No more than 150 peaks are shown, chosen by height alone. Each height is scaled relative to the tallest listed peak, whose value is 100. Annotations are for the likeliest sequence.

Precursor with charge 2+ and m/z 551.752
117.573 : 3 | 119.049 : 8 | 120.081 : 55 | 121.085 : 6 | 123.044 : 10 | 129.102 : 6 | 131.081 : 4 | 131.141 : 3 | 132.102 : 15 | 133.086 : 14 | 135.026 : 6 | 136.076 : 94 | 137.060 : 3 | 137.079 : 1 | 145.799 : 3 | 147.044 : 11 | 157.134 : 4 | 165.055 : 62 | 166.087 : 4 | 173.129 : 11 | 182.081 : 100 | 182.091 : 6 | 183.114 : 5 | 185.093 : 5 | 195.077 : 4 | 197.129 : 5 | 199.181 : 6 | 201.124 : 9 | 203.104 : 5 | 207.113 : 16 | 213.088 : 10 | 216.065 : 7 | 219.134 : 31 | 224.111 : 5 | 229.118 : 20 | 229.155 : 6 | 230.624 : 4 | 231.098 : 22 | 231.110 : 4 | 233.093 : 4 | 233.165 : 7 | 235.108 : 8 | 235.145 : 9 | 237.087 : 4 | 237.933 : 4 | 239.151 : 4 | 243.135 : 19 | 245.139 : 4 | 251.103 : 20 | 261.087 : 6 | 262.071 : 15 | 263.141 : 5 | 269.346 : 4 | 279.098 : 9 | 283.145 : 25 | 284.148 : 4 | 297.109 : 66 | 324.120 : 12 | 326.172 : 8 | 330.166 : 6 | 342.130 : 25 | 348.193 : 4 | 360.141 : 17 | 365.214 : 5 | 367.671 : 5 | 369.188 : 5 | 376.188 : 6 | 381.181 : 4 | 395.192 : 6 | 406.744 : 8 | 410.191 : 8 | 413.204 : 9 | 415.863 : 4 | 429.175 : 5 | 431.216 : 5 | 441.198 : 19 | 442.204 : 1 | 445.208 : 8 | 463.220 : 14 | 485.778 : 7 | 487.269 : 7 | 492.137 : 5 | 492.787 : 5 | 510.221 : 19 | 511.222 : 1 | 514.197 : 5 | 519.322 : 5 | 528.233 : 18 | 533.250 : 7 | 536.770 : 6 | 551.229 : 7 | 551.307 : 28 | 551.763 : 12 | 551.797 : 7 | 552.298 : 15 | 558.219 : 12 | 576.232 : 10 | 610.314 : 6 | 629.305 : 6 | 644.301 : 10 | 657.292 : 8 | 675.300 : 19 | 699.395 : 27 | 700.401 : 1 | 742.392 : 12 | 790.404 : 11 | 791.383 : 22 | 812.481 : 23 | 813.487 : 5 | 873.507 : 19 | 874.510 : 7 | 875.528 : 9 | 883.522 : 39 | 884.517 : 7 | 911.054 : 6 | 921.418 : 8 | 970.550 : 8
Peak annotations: 182.081 is y1+, 297.109 is y2+, 410.191 is y3+, 644.301 is y5+, 231.098 is b2+, 360.141 is b3+, 921.418 is b8+, 279.098 is y2-H2O+, 213.088 is b2-H2O+, 342.130 is b3-H2O+, 441.198 is b4-H2O+, 528.233 is b5-H2O+, 675.300 is b6-H2O+, 203.104 is a2+, 330.166 is internal TEV, 348.193 is internal SFL, 376.188 is internal FLD, 463.220 is internal EVSF, 120.081 is imm. F, 136.076 is imm. Y, 121.085 is imm. F iso1, 137.079 is imm. Y iso1, 442.204 is b4-H2O+ iso1
Match: ETEVSFLDY
Confidence: secure
Next best: none close
Chemical formula: C50H71N9O19; Monoisotopic mass: 1101.4866 Da; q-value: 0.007; Protein: Copine-8 (CPNE8, Q86YQ8); Location: 293-301; Taxon: Homo sapiens

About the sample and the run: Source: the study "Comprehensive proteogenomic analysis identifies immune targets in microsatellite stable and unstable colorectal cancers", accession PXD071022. The sample was prepared from Homo sapiens. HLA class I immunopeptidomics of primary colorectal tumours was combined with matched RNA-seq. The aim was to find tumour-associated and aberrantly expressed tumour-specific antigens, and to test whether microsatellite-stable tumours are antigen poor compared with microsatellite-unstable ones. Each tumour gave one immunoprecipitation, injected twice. Recorded for this sample: material: primary tumor tissue (colon); clinical group: colorectal adenocarcinoma; extract: HLA class I peptides (W6/32 immunoprecipitation). No digest: the peptides were measured without adding a protease. Analysis was carried out on Orbitrap Ascend.